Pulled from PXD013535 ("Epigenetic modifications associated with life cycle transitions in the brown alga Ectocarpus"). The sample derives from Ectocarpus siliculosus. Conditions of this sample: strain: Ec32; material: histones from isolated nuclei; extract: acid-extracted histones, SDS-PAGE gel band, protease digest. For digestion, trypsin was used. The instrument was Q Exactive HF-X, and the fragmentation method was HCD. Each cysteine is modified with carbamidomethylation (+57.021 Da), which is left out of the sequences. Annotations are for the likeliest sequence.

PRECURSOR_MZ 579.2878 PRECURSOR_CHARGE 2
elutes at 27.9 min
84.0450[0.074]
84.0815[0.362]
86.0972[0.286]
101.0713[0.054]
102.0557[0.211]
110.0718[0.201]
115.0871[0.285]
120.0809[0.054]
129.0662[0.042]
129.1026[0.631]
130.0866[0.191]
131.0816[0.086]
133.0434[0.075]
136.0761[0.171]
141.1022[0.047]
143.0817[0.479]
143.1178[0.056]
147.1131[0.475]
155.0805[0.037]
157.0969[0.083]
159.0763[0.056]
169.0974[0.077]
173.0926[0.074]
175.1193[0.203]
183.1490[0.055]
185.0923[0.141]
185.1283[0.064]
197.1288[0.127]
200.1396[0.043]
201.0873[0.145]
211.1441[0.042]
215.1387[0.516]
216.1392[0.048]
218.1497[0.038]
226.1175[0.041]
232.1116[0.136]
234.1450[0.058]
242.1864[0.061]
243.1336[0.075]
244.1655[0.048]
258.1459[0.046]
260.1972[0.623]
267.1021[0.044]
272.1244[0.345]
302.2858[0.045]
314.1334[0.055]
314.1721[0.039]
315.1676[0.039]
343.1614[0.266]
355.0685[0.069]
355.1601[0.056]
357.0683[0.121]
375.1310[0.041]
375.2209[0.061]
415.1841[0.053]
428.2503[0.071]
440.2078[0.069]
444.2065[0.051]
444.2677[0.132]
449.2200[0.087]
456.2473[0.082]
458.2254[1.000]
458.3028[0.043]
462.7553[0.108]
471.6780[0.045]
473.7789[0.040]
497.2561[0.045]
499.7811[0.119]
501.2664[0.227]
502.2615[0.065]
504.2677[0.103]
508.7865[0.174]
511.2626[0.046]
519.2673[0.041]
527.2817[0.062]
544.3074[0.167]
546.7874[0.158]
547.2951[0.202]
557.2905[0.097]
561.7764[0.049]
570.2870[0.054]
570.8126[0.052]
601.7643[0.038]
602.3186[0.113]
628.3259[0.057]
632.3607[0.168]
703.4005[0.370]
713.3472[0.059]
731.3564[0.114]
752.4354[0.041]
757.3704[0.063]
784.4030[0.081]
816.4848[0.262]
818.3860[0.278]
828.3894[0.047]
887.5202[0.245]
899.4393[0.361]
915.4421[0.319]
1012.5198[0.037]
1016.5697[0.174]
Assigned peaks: y8(2+) = 458.2254, y1-H2O = 129.1026, a2 = 215.1387, y1 = 147.1131, imm K-NH3 = 84.0815, y8 = 915.4421, imm L/I = 86.0972, y7 = 818.3860, y4 = 501.2664, a1 = 102.0557, y1-NH3 = 130.0866, y6 = 731.3564, y5 = 602.3186, y8-H2O(2+) = 449.2200, b2 = 243.1336, imm E-H2O = 84.0450, y6-H2O = 713.3472, PQE internal = 355.1601, PSE internal = 314.1334, prec-H2O(2+) = 570.2870, imm Q = 101.0713, PSET internal = 415.1841, y2-H2O = 258.1459
Leading candidate: EIPSETPQEK (confident)
Chemical formula: C49H80N12O20; Calculated monoisotopic mass: 1156.5612 Da; Precursor error: -0.1 ppm; Intensity explained: 38%; Backbone bonds with an ion: 6 of 9; Protein: HTH La-type RNA-binding domain-containing protein (Esi_0314_0021, D8LL21); Protein positions: 155-164; Protein's organism: Ectocarpus siliculosus
Likely also present: AAEALAKEDLK (2+), giving b2 = 143.0817, y2 = 260.1972, b3 = 272.1244, b4 = 343.1614, y3 = 375.2209, b5 = 456.2473, y4 = 504.2677, b6 = 527.2817, y5 = 632.3607, y6 = 703.4005, y7 = 816.4848, y8 = 887.5202